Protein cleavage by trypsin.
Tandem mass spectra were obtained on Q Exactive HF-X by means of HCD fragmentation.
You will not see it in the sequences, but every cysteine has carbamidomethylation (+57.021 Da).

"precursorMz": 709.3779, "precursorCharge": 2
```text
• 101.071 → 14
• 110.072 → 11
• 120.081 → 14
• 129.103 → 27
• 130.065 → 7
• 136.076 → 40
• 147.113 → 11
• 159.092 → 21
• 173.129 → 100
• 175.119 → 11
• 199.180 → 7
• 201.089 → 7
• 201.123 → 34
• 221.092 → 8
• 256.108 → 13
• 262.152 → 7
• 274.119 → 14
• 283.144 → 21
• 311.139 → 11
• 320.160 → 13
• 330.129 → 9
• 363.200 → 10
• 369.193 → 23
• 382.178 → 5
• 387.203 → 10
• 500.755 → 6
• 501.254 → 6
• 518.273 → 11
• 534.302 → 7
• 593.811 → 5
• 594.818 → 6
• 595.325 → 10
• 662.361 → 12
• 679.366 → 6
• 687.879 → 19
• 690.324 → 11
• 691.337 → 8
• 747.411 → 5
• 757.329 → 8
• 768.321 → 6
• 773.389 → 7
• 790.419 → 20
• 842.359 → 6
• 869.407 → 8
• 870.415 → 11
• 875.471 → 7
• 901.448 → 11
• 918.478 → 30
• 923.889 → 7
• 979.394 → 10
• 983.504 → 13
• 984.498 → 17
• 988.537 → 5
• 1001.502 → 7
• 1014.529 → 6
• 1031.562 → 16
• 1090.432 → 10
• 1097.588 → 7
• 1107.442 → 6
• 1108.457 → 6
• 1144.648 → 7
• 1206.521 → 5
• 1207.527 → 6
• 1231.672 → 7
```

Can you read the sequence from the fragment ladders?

The precursor ion (m/z 709.3779, charge 2+) has a neutral mass of 1416.741 Da.

Take water plus a proton (19.018) as the start and read the y series from the C-terminus:
y1 175.119: +156.101 = R
y2 262.152: +87.033 = S
y3 363.200: +101.048 = T
y4 534.302: +171.102 = K(+43.01)
y5 662.361: +128.059 = Q
y6 790.419: +128.058 = Q
y7 918.478: +128.059 = Q
y8 1031.562: +113.084 = L/I
y9 1144.648: +113.086 = L/I
y10 1231.672: +87.024 = S
Intact peptide (MH+) less the final y ion: 186.08 = W

The b ions, taken from the N-terminus, build up from a proton (1.007):
b2 274.119: +273.112 = a gap that may be C(+57.02) + L/I, or S + W (this step gives no order)
b3 387.203: +113.084 = L/I

For the matched peptide, WSLLQQQK[+43.0058]TSR, the calculated mass is 1416.747 Da. These steps cannot tell L from I.

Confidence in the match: 90%
Marked peaks:
175.119: y1 +R
262.152: y2 +S
363.200: y3 +T
534.302: y4 +K[+43.0058]
662.361: y5 +Q
790.419: y6 +Q
918.478: y7 +Q
1031.562: y8 +L
1144.648: y9 +L
1231.672: y10 +S
274.119: b2 +WS
387.203: b3 +L
773.389: y6-NH3
901.448: y7-NH3
1014.529: y8-NH3
256.108: b2-H2O
369.193: b3-H2O
101.071: imm Q
159.092: imm W